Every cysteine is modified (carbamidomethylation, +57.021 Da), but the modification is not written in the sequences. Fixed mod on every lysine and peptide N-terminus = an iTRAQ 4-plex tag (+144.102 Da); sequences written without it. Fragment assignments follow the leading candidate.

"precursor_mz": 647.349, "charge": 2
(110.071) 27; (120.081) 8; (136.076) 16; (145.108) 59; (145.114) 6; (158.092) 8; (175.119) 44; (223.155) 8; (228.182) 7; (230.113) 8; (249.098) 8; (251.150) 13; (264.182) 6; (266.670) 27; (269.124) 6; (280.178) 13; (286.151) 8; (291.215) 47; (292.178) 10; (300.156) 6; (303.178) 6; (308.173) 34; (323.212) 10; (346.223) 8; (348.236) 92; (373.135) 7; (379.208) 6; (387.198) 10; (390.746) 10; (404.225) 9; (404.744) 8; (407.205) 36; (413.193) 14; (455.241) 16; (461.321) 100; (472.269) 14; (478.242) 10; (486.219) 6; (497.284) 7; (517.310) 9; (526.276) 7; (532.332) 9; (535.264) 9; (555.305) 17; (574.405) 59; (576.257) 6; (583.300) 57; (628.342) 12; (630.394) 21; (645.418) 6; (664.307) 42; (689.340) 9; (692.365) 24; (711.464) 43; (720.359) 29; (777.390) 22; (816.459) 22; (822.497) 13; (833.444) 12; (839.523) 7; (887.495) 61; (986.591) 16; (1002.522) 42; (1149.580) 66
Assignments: 120.081: Imm-F, 145.108: cleaved tag, 158.092: y1-17, 175.119: y1, 264.182: a1, 286.151: y2-17, 292.178: b1, 300.156: int. GEL, 303.178: y2, 373.135: int. DAGE, 379.208: a2, 387.198: y3-17, 404.225: y3, 407.205: b2, 478.242: b3, 517.310: y4, 535.264: b4, 630.394: y5, 664.307: b5, 777.390: b6, 816.459: y7, 887.495: y8, 1002.522: y9
Sequence: FDAGELITQR
Probability correct: 99%
Chemical formula: C54[13C]3H92N15[15N]O18
Intensity explained: 34%
Stretches of unproven order: none

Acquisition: The biological material was derived from Mus musculus. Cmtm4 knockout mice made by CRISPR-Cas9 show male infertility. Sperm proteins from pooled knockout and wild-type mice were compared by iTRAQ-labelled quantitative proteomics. Recorded for this sample: material: sperm; itraq mix: Cmtm4 knockout and wild type. Proteins were subjected to digestion with trypsin. For these measurements the instrument was Q Exactive.